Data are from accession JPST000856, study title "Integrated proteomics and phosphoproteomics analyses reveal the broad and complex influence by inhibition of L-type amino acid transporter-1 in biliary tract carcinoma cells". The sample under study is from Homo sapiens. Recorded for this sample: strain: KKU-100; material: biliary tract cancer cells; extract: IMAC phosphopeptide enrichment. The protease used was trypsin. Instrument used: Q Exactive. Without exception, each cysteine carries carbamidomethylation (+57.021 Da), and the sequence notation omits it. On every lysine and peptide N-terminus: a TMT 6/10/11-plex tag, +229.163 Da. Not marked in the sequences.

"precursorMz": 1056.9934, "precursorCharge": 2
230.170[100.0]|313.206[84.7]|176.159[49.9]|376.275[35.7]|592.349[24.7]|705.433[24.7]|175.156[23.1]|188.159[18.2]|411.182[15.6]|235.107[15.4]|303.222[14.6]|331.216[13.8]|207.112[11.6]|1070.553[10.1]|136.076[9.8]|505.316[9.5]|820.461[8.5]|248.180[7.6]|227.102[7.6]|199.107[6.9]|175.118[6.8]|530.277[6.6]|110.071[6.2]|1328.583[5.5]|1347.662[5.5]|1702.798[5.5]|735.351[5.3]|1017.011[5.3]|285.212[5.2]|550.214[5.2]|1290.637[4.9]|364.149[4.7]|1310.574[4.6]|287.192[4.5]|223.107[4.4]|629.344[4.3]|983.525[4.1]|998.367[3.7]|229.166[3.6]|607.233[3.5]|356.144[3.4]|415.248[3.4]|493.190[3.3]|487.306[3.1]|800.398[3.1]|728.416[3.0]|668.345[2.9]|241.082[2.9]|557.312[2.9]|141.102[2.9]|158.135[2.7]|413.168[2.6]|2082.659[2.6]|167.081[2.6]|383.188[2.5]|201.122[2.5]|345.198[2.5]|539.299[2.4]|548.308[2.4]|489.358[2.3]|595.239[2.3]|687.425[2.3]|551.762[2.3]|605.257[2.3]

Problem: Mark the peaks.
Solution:
mz,ion
136.076,Y immonium
230.170,tag ion
356.144,int PEE
376.275,y1
383.188,a1
411.182,b1
413.168,int PEEG
487.306,y2-H2O
505.316,y2
539.299,b3-H3PO4
592.349,y3
668.345,b4-H3PO4
687.425,y4-H2O
705.433,y4
820.461,y5
983.525,y6
1070.553,y7
1290.637,y9
1310.574,b10-H3PO4
1347.662,y10
1702.798,y13

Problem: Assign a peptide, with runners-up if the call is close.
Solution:
  T[Phospho]PEEGGYSYDISEK, 99%

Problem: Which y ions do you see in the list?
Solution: y1, y2, y3, y4, y5, y6, y7, y9, y10 and y13.

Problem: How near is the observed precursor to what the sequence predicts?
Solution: Theoretical m/z 1056.9926; mass error +0.8 ppm.